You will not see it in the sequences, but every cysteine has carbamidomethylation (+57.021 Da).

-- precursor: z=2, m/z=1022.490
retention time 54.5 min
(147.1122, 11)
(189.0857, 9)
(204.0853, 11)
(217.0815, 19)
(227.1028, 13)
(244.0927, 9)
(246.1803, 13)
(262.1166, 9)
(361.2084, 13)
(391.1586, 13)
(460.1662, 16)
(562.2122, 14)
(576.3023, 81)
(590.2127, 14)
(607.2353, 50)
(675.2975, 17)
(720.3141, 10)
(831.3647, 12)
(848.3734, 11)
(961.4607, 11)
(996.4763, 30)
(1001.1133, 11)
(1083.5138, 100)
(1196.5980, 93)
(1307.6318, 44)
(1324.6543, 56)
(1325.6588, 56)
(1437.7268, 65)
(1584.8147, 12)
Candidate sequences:
* SEENFLQLSCFISQDVK - very strong, 99%
PTMs: only the fixed ones
Elemental formula: C89H138N22O31S
Calculated mass: 2042.9619 Da
Matched intensity: 91%
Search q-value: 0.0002
Observed mass: 2042.965 Da
Fragment assignments:
y(1) 147.1122
a(2) 189.0857
b(2) 217.0815
int. EN 244.0927
y(2) 246.1803
int. NF 262.1166
y(3) 361.2084
int. ENF 391.1586
b(4) 460.1662
y(5) 576.3023
b(5)-NH3 590.2127
b(5) 607.2353
b(6) 720.3141
b(7) 848.3734
b(8) 961.4607
y(8) 996.4763
y(9) 1083.5138
y(10) 1196.5980
y(11)-NH3 1307.6318
y(11) 1324.6543
y(11) isotope 1325.6588
y(12) 1437.7268
y(13) 1584.8147

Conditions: Recorded for this sample: material: salivary glands (mature females); extract: soluble protein, trypsin digest. Enzyme used for proteolysis: trypsin. The instrument was Q Exactive Plus.